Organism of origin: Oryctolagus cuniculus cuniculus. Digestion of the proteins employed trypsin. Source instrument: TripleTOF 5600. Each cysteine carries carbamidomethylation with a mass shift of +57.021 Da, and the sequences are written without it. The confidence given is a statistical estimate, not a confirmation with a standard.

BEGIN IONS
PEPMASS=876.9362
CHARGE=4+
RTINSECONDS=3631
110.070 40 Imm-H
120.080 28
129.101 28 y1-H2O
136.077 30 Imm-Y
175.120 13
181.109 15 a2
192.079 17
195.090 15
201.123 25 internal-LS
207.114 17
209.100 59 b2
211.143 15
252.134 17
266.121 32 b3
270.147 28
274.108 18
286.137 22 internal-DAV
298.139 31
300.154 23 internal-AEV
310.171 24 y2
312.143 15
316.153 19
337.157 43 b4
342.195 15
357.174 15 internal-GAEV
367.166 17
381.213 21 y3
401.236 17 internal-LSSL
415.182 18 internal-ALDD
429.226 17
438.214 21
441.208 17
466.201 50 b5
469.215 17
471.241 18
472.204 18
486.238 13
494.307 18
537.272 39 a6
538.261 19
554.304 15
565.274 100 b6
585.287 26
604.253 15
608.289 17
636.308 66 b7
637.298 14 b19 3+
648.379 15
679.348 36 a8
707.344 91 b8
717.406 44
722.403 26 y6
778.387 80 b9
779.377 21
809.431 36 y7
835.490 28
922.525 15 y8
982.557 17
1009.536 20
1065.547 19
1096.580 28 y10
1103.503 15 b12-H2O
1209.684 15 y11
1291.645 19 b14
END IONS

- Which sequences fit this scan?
  AHGAEVAAALDDAVKNM[Oxidation]DNLDSALSSLSDLLAYK, probability 0.99

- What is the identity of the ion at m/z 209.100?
  mz=209.100; ion=b2; description=the first 2 residues (AH), charge 1+

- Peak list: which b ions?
  b2, b3, b4, b5, b6, b7, b8, b9, b14 and b19.

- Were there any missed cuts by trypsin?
  Cleavage was missed after K15, for a total of 1.

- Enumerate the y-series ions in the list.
  y2, y3, y6, y7, y8, y10 and y11.